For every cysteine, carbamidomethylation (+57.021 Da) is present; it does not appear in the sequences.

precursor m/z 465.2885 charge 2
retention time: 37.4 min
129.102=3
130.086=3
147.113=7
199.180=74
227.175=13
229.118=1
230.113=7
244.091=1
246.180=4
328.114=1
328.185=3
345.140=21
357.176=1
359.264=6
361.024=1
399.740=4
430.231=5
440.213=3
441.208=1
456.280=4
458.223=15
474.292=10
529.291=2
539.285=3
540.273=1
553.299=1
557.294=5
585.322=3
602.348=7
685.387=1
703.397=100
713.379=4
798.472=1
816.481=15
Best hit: LITQDLVK
Conf.: 99%
Modified residues: none; Calculated mass: 928.5593 Da; Mass error: +3.3 ppm; Intensity explained: 92%; From protein: Melanoma-associated antigen B3 (MAGEB3, O15480); Position in protein: 247-254; Organism: Homo sapiens; Residues the ladder does not order: none
Fragment annotation:
mz,ion
129.102,y(1)-H2O
130.086,y(1)-NH3
147.113,y(1)
199.180,a(2)
227.175,b(2)
229.118,internal-DL
230.113,internal-TQ
244.091,internal-QD
246.180,y(2)
328.185,internal-DLV
345.140,internal-TQD
357.176,internal-QDL
359.264,y(3)
399.740,y(7)-H2O²⁺
456.280,b(4)
458.223,internal-ITQD
474.292,y(4)
553.299,b(5)-H2O
585.322,y(5)-NH3
602.348,y(5)
685.387,y(6)-H2O
703.397,y(6)
798.472,y(7)-H2O
816.481,y(7)

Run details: Sample source (organism): Homo sapiens. Proteolytic enzyme: trypsin. Fragmented using HCD.